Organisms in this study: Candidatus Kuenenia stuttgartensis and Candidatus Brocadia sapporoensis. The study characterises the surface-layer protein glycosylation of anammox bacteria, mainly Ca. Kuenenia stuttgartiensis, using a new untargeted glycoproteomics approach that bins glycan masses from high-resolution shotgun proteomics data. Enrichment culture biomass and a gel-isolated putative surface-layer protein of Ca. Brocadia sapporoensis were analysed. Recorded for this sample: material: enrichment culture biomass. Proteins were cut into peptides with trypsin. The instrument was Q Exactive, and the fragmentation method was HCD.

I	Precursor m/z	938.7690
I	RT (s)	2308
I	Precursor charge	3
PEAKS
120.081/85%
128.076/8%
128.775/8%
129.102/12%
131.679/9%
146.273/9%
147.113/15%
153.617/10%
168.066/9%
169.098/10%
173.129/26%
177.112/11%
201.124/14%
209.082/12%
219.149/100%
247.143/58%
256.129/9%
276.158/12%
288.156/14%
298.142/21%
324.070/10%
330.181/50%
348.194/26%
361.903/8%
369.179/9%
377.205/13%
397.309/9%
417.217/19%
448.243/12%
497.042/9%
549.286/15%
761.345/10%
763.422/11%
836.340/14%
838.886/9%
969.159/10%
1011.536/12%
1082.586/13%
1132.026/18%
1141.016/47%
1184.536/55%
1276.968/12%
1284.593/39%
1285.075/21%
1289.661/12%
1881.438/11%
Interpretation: FVTVSPAEAYTDEDGQATFTITATEK plus a sodium ion in place of a proton (+21.982 Da), site not determined (prob. 40%)
Measured neutral mass: 2813.285 Da
Fragment ions:
- 147.113: y1+
- 276.158: y2+
- 377.205: y3+
- 448.243: y4+
- 549.286: y5+
- 763.422: y7+
- 1011.536: y9+
- 1082.586: y10+
- 1141.016: y21++
- 1184.536: y22++
- 1284.593: y24++
- 247.143: b2+
- 348.194: b3+
- 129.102: y1-H2O+
- 1132.026: y21-H2O++
- 330.181: b3-H2O+
- 219.149: a2+
- 169.098: int PA
- 173.129: int VT-CO
- 201.124: int VT
- 256.129: int SPA
- 288.156: int TVS
- 120.081: F immonium